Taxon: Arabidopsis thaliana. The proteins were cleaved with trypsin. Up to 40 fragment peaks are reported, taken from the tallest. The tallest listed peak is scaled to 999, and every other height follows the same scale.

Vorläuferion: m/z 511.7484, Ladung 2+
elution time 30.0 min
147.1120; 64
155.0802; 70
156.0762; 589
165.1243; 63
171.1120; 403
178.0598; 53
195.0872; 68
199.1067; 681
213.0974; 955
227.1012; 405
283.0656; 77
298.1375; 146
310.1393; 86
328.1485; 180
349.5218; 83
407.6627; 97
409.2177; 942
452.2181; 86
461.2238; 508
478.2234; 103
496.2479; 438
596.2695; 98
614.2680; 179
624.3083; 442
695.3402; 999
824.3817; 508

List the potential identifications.
TPEAGASPVGH
Estimated confidence: 99%

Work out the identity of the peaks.
156.08 is y1; 213.10 is y2; 409.22 is y4; 496.25 is y5; 624.31 is y7; 695.34 is y8; 824.38 is y9; 461.22 is y10^2; 199.11 is b2; 328.15 is b3; 614.27 is b7; 195.09 is y2-H2O; 452.22 is y10-H2O^2; 310.14 is b3-H2O; 596.27 is b7-H2O; 171.11 is a2; 227.10 is internal-PE; 298.14 is internal-PEA

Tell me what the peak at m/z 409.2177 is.
You are looking at y4 at m/z 409.2177, which corresponds to the last 4 residues (PVGH), charge 1+.

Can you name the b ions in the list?
b2, b3 and b7.